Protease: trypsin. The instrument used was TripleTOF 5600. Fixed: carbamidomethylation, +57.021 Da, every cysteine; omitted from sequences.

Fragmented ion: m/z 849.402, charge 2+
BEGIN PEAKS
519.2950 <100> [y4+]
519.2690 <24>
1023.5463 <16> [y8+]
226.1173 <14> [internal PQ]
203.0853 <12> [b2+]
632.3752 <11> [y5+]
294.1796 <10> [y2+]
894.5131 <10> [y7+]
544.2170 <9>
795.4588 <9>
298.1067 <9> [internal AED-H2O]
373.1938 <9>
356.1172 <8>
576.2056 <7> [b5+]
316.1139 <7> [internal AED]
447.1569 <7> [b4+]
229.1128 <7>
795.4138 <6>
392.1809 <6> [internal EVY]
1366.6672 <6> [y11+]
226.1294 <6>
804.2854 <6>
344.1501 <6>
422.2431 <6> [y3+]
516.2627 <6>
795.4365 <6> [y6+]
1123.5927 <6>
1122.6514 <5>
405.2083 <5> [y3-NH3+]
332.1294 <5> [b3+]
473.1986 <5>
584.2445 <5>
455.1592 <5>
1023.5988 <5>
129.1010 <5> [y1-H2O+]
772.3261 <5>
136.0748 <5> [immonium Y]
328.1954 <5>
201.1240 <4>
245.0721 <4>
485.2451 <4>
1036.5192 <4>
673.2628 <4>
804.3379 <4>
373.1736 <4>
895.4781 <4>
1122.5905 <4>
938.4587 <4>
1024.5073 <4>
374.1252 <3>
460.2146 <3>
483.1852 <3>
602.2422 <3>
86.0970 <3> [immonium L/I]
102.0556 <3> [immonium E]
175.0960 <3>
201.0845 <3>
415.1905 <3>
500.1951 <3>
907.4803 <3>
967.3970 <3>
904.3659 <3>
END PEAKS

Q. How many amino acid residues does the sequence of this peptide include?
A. It contains 14 residues.

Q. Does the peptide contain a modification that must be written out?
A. No modifications to list.

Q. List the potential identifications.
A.
  MAEDEVEVYIPQFK - confident

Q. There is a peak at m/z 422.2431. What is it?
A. The ion observed at m/z 422.2431 is y3+. It represents the last 3 residues (QFK), charge 1+.

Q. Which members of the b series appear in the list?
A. b2, b3, b4 and b5.